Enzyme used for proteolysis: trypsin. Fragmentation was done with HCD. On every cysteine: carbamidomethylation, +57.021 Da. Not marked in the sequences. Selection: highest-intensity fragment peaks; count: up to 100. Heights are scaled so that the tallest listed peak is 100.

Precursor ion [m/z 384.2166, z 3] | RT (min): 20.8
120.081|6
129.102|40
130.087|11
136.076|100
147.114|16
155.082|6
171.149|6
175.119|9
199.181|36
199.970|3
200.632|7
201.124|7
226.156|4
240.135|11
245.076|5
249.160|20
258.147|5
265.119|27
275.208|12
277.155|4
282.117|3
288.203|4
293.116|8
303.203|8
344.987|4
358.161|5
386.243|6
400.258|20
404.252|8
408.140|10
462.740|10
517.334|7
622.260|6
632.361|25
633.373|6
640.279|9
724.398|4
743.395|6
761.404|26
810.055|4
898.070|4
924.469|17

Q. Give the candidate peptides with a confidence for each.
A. IIYEDIEKK
Reliability: 99%

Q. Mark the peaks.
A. {"129.10": "y1-H2O", "130.09": "y1-NH3", "136.08": "Y immonium", "147.11": "y1", "199.18": "a2", "240.14": "internal-EK-H2O", "245.08": "internal-ED", "249.16": "internal-IY-CO", "258.15": "internal-EK", "265.12": "internal-YE-CO", "275.21": "y2", "277.16": "internal-IY", "293.12": "internal-YE", "358.16": "internal-EDI", "386.24": "y3-H2O", "404.25": "y3", "408.14": "internal-YED", "462.74": "y7++", "517.33": "y4", "632.36": "y5", "743.40": "y6-H2O", "761.40": "y6", "924.47": "y7"}